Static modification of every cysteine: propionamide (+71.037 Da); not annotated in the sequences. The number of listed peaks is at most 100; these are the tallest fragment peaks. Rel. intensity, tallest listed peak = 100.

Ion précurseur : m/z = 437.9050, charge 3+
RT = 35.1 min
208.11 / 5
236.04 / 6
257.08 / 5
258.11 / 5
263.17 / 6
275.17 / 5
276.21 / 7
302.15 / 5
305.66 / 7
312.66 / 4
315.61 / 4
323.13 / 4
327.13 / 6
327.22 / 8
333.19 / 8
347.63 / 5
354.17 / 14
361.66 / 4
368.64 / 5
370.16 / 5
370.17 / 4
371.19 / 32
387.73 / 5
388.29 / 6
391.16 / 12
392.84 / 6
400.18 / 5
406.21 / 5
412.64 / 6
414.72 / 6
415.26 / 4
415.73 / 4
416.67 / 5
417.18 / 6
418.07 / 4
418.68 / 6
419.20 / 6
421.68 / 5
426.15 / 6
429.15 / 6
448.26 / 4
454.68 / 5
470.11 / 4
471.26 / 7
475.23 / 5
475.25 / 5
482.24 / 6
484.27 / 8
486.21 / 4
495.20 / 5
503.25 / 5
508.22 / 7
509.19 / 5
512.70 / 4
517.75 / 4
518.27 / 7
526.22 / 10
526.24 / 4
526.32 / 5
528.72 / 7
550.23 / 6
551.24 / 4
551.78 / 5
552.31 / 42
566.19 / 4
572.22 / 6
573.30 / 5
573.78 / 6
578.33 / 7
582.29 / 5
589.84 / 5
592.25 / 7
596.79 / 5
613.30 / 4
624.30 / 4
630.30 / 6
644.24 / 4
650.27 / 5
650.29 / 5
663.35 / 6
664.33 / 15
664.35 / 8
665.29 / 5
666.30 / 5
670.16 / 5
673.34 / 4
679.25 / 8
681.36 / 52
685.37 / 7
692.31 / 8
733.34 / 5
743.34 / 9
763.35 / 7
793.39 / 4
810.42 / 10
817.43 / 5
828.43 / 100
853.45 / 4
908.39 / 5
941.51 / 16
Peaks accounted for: y6 (828.43), y6++ (414.72), y7 (941.51), y7++ (471.26), b3 (371.19), b4 (484.27), y6-H2O (810.42), b3-NH3 (354.17)
Call: LQELTFLYER (0.35) or LQELFTLYER (0.20) or anything else (0.45)
Measured neutral mass: 1310.693 Da

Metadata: Sample: Homo sapiens. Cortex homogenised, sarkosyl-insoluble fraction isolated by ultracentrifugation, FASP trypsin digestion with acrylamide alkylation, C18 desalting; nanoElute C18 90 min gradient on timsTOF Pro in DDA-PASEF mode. The sample: material: cerebral cortex; clinical group: Alzheimer disease; extract: sarkosyl-insoluble fraction. Protease for the digest: trypsin. Spectrometer: timsTOF Pro.